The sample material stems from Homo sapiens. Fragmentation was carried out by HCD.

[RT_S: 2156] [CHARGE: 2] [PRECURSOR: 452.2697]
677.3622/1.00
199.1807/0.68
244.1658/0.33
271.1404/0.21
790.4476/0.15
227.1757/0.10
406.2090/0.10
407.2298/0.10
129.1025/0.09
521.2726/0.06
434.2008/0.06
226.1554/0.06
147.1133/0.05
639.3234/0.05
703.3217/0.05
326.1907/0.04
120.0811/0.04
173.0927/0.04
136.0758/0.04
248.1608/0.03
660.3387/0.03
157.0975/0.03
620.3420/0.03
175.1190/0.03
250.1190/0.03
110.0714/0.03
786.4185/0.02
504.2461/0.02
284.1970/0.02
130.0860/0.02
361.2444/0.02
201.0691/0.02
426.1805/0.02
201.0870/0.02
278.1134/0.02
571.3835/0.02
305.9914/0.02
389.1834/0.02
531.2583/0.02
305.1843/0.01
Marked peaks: 147.11 -> y1 +K | 244.17 -> y2 +P | 407.23 -> y3 +Y | 521.27 -> y4 +N | 620.34 -> y5 +V | 677.36 -> y6 +G | 790.45 -> y7 +I | 227.18 -> b2 +LI | 284.20 -> b3 +G | 129.10 -> y1-H2O | 130.09 -> y1-NH3 | 226.16 -> y2-H2O | 504.25 -> y4-NH3 | 660.34 -> y6-NH3 | 199.18 -> a2 | 157.10 -> int(GV) | 250.12 -> int(NY-CO) | 271.14 -> int(GVN) | 278.11 -> int(NY) | 434.20 -> int(GVNY) | 136.08 -> imm. Y
Interpretation: LIGVNYPK (0.99)
Modified residues: none
Molecular formula: C43H70N10O11
Calculated monoisotopic mass: 902.5226 Da
Error: +2.5 ppm
Explained intensity: 84%
Bond coverage: 7 of 7
Protein match: Cryptochrome-1 (CRY1, Q16526)
Location: 461-468
Neutral mass: 902.525 Da
Residues whose order the peaks leave open: none